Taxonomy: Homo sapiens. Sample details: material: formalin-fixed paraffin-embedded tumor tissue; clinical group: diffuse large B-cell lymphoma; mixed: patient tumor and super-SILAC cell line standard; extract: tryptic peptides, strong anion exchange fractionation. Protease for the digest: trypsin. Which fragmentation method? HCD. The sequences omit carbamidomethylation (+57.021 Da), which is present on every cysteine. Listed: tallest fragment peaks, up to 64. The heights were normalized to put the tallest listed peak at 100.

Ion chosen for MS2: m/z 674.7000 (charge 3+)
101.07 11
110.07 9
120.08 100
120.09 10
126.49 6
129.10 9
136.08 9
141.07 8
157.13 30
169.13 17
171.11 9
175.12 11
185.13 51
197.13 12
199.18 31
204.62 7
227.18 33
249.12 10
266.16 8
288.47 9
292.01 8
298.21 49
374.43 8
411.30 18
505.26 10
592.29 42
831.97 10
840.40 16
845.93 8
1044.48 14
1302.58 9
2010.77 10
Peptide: ALLLLPVEQ(+0.98)GFTFSGICR - 65% or ALLLLPVEQGFTFSGICR with an M+1 precursor - 35%
The extra dalton could be deamidation or an isotope peak.
From protein: Polynucleotide 5'-hydroxyl-kinase NOL9 (NOL9, Q5SY16)
Neutral mass: 2021.078 Da
Assignments for the first candidate: 175.12 (y1) | 505.26 (y4) | 592.29 (y5) | 840.40 (y7) | 1044.48 (y9) | 1302.58 (y11) | 185.13 (b2) | 298.21 (b3) | 411.30 (b4) | 157.13 (a2) | 169.13 (int PV-CO) | 171.11 (int GI) | 197.13 (int PV) | 199.18 (int LL-CO) | 227.18 (int LL) | 249.12 (int FT) | 120.08 (imm F)